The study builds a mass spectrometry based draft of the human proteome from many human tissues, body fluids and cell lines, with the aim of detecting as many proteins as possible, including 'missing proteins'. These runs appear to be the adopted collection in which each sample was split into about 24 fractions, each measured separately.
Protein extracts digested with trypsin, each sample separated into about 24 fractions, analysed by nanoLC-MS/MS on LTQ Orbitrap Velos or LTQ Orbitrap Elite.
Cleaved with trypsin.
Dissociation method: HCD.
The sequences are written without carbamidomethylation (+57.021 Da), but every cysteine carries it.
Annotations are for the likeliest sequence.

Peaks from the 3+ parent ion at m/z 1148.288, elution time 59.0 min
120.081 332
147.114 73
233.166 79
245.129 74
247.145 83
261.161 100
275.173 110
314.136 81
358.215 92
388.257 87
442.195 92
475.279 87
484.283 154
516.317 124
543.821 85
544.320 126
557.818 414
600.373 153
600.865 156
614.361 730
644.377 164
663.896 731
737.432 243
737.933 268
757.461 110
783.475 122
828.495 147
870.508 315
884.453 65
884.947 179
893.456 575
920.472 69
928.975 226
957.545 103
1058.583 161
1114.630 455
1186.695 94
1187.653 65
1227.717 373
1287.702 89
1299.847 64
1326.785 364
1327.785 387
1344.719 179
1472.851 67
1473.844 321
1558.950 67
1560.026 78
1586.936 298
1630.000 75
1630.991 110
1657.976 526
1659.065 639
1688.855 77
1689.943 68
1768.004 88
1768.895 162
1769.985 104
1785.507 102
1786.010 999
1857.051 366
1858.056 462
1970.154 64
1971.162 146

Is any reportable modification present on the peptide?
Modifications to report: none.

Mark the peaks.
147.114 = y_1, 275.173 = y_2, 388.257 = y_3, 516.317 = y_4, 644.377 = y_5, 757.461 = y_6, 828.495 = y_7, 957.545 = y_8, 1058.583 = y_9, 1287.702 = y_11, 1344.719 = y_12, 1688.855 = y_15, 893.456 = y_16²⁺, 928.975 = y_17²⁺, 783.475 = b_7, 870.508 = b_8, 484.283 = b_9²⁺, 1114.630 = b_10, 557.818 = b_10²⁺, 1227.717 = b_11, 614.361 = b_11²⁺, 1326.785 = b_12, 663.896 = b_12²⁺, 1473.844 = b_13, 737.432 = b_13²⁺, 1586.936 = b_14, 1657.976 = b_15, 1768.895 = y_16-NH3, 884.453 = y_16-H2O²⁺, 884.947 = y_16-NH3²⁺, 475.279 = b_9-H2O²⁺, 1558.950 = a_14, 233.166 = int FI-CO, 245.129 = int PF, 247.145 = int VF, 261.161 = int FI, 314.136 = int PTD, 358.215 = int PFI, 442.195 = int PTDQ, 120.081 = F immonium, 737.933 = b_13²⁺ M+1, 1327.785 = b_12 M+1

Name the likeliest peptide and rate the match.
1) IVRTAELSPFIVFIAPTDQGTQTEALQQLQK [0.99]

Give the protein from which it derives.
55 kDa erythrocyte membrane protein (MPP1, Q00013), residues 387 to 417.

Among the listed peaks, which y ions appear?
y1, y2, y3, y4, y5, y6, y7, y8, y9, y11, y12, y15, y16 and y17.

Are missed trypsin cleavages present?
Missed cleavages: 1; C-terminal to R3.

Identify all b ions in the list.
b7, b8, b9, b10, b11, b12, b13, b14 and b15.